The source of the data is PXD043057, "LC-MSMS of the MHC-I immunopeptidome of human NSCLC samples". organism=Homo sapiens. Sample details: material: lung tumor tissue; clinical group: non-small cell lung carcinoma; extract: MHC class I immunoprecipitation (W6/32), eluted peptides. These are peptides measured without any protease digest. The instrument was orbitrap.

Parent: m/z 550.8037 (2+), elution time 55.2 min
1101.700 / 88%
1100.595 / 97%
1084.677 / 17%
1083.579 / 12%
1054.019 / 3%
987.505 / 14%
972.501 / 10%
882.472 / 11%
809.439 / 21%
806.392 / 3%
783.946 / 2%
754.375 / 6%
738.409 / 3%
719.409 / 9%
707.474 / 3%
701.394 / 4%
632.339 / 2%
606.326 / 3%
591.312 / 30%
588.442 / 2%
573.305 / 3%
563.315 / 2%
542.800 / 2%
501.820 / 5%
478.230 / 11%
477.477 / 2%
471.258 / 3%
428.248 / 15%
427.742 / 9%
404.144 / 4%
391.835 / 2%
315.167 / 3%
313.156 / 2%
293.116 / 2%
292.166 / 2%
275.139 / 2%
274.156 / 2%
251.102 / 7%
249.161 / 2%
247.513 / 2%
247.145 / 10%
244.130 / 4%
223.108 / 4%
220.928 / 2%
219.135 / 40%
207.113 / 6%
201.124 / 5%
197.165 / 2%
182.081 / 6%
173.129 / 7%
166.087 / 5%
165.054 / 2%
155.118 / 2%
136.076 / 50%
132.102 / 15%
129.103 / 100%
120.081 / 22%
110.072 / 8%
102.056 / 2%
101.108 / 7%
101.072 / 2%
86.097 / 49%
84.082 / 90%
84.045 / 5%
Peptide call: KYADKIYSI 0.99
Precursor error: +1.3 ppm
Share of listed intensity explained: 52%
Backbone bonds with an ion: 8 of 8
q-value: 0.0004
Protein match: Glutamate carboxypeptidase 2 (FOLH1, Q04609)
Precursor neutral mass: 1099.593 Da
Fragment assignments: {"imm K-NH3": 84.08, "imm L/I": 86.10, "a1": 101.11, "y1": 132.10, "imm Y": 136.08, "y2-H2O": 201.12, "y2": 219.14, "b2-H2O": 274.16, "b2-NH3": 275.14, "b2": 292.17, "internal ADK": 315.17, "internal ADKI": 428.25, "b4": 478.23, "b5": 606.33, "b6-H2O": 701.39, "b6": 719.41, "y6": 738.41, "y7": 809.44, "b7": 882.47, "y8": 972.50, "prec": 1100.60}